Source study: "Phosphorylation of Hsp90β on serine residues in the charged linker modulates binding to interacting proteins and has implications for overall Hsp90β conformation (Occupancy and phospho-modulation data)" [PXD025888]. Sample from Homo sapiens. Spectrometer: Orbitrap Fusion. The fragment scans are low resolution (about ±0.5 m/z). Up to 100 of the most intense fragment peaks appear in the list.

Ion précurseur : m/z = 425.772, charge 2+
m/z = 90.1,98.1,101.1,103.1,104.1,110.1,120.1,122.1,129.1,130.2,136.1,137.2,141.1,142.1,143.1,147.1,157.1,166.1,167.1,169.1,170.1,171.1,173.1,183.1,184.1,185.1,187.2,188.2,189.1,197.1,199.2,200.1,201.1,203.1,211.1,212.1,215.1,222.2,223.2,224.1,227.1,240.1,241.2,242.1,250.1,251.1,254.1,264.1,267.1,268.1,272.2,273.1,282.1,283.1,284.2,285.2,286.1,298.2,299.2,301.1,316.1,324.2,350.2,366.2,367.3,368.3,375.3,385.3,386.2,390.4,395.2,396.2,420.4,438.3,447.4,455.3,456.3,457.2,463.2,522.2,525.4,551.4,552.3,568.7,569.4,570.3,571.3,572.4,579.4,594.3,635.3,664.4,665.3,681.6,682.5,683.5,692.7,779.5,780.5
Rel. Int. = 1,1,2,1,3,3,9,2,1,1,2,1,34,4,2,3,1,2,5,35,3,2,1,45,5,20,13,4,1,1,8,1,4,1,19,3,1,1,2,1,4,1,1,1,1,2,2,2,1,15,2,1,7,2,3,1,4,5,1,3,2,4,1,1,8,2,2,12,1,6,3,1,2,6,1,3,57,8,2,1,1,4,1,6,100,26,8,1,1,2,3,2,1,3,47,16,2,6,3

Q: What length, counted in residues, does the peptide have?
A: 8 residues in total.

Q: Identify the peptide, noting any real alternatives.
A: APIIAVTR(+10.01)
Posterior probability: 99%
Runners-up: n/a

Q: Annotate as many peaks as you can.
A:
- 141.1: a2
- 167.1: y1-H2O
- 169.1: b2
- 185.1: y1
- 264.1: b3-H2O
- 268.1: y2-H2O
- 282.1: b3
- 286.1: y2
- 385.3: y3
- 386.2: y3 13C
- 395.2: b4
- 396.2: b4 13C
- 456.3: y4
- 457.2: y4 13C
- 551.4: y5-H2O
- 569.4: y5
- 570.3: y5 13C
- 682.5: y6
- 683.5: y6 13C
- 779.5: y7
- 780.5: y7 13C

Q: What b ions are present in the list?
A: b2, b3 and b4.

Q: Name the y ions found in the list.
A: y1, y2, y3, y4, y5, y6 and y7.